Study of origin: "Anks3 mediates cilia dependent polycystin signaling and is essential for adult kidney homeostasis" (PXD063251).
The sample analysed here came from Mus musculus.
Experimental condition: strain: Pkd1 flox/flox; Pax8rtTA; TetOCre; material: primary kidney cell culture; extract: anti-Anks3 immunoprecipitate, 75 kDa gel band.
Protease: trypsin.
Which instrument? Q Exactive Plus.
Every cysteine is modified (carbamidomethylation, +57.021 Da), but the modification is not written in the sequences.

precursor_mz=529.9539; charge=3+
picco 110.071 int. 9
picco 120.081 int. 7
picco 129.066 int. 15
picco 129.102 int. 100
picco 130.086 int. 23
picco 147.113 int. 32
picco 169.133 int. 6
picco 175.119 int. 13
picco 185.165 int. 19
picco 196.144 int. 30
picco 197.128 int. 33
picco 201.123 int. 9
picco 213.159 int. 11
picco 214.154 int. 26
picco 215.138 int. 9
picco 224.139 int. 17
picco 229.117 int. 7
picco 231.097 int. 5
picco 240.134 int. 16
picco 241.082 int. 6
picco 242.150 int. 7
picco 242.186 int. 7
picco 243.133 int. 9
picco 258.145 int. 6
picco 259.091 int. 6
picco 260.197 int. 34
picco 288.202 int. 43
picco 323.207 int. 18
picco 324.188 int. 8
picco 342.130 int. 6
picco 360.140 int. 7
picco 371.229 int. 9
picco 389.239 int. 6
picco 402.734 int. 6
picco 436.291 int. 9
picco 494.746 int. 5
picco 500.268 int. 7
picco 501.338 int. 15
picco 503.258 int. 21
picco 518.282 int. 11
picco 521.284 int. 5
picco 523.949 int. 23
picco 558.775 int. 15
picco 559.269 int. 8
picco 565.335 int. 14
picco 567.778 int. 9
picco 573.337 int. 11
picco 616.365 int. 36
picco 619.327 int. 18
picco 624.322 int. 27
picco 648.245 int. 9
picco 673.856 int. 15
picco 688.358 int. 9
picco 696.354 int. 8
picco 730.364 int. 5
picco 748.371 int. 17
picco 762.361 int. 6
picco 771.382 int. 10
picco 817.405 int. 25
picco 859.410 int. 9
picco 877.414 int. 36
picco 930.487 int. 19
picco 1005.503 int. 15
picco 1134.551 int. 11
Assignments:
y(1)+	147.11
y(2)+	260.20
y(3)+	389.24
y(4)+	518.28
y(5)+	619.33
y(6)+	748.37
y(7)+	877.41
y(8)+	1005.50
y(8)++	503.26
y(9)+	1134.55
y(9)++	567.78
y(10)++	624.32
y(11)++	673.86
b(2)+	242.15
y(1)-H2O+	129.10
y(1)-NH3+	130.09
y(2)-H2O+	242.19
y(3)-H2O+	371.23
y(4)-H2O+	500.27
y(6)-H2O+	730.36
y(7)-H2O+	859.41
y(8)-NH3++	494.75
y(9)-H2O++	558.78
y(9)-NH3++	559.27
b(2)-H2O+	224.14
b(3)-H2O+	323.21
b(3)-NH3+	324.19
b(4)-H2O+	436.29
b(5)-H2O+	565.34
a(2)+	214.15
p-H2O+++	523.95
internal-IV-CO	185.17
internal-IV	213.16
internal-LE-CO	215.14
internal-ET	231.10
internal-EK-H2O	240.13
internal-EE-H2O	241.08
internal-LE	243.13
internal-EK	258.15
internal-EE	259.09
internal-EET-H2O	342.13
internal-EET	360.14
Proposed peptide: QIVLEKEETEELK, 0.99
Modifications: none | Chemical formula: C69H118N16O26 | Precursor mass error: -0.3 ppm | Share of listed intensity explained: 67% | Cleavages seen: 11 of 12 | Protein: X-ray repair cross-complementing protein 6 (Xrcc6, P23475) | Protein positions: 324-336 | Organism: Mus musculus | Order not fixed by the main ion series: Q1-I2